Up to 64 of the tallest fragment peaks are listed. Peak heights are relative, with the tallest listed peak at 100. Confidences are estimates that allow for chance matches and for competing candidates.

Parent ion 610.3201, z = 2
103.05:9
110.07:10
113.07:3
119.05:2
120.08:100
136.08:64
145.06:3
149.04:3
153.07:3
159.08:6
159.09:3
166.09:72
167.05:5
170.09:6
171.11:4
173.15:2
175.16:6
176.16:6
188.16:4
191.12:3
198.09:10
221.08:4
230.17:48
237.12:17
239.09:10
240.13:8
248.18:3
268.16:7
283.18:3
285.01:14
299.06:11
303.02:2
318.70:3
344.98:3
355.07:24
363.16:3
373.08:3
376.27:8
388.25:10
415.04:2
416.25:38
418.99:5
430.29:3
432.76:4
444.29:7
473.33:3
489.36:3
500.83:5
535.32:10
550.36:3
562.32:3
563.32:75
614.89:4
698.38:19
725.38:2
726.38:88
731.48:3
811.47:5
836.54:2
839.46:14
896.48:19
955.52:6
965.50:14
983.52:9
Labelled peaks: y1 +F = 166.09 | y2 +A = 237.12 | b1 +(+229.16)-W = 416.25 | b2 +F = 563.32 | b3 +Y = 726.38 | b4 +I = 839.46 | b5 +G = 896.48 | b6 +S = 983.52 | y4-18 = 363.16 | b6-18 = 965.50 | a1 = 388.25 | a2 = 535.32 | a3 = 698.38 | a4 = 811.47 | a6 = 955.52 | int GS = 145.06 | int SA = 159.08 | int IG = 171.11 | F immonium = 120.08 | Y immonium = 136.08 | W immonium = 159.09 | whole tag = 230.17
Proposed peptide: (+229.16)-WFYIGSAF
Estimated probability: 99%
Modified residues: a TMT 6/10/11-plex tag on the N-terminus | Formula: C60[13C]4H83N10[15N]O13 | Calculated monoisotopic mass: 1218.6276 Da | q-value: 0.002 | Observed mass: 1218.626 Da | Residues the ladder does not order: none

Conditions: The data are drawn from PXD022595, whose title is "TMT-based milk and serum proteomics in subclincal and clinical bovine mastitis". Species sampled: Bos taurus. Sample details: material: serum. Cleaved with trypsin. Measured on Q Exactive.